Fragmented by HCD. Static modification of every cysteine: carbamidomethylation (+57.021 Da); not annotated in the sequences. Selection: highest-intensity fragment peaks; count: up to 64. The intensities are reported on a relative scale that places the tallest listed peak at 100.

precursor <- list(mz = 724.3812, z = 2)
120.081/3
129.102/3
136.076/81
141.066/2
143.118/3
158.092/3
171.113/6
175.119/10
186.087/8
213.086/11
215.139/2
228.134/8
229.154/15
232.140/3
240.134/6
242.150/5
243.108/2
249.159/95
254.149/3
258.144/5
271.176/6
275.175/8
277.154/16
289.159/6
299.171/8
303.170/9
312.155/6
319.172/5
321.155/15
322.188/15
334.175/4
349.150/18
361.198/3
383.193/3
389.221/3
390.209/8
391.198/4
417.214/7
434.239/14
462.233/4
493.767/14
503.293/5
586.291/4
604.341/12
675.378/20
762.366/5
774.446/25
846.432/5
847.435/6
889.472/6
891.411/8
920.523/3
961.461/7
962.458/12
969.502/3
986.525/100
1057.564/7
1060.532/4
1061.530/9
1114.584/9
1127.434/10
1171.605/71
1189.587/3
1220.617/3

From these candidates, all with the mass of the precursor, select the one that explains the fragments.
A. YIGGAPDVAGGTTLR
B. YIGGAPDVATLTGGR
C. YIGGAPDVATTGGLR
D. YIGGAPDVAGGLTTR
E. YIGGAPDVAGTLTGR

B, i.e. YIGGAPDVATLTGGR.

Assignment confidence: confident
Peak assignments:
| m/z | ion |
|---|---|
| 175.119 | y1 |
| 232.140 | y2 |
| 289.159 | y3 |
| 390.209 | y4 |
| 503.293 | y5 |
| 604.341 | y6 |
| 675.378 | y7 |
| 774.446 | y8 |
| 889.472 | y9 |
| 986.525 | y10 |
| 493.767 | y10^2+ |
| 1057.564 | y11 |
| 1114.584 | y12 |
| 1171.605 | y13 |
| 277.154 | b2 |
| 334.175 | b3 |
| 391.198 | b4 |
| 462.233 | b5 |
| 158.092 | y1-NH3 |
| 969.502 | y10-NH3 |
| 249.159 | a2 |
| 434.239 | a5 |
| 143.118 | int. IG-CO |
| 171.113 | int. IG |
| 186.087 | int. GGA |
| 213.086 | int. PD |
| 215.139 | int. TL |
| 228.134 | int. IGG |
| 299.171 | int. IGGA |
| 312.155 | int. PDV |
| 383.193 | int. APDV |
| 136.076 | imm(Y) |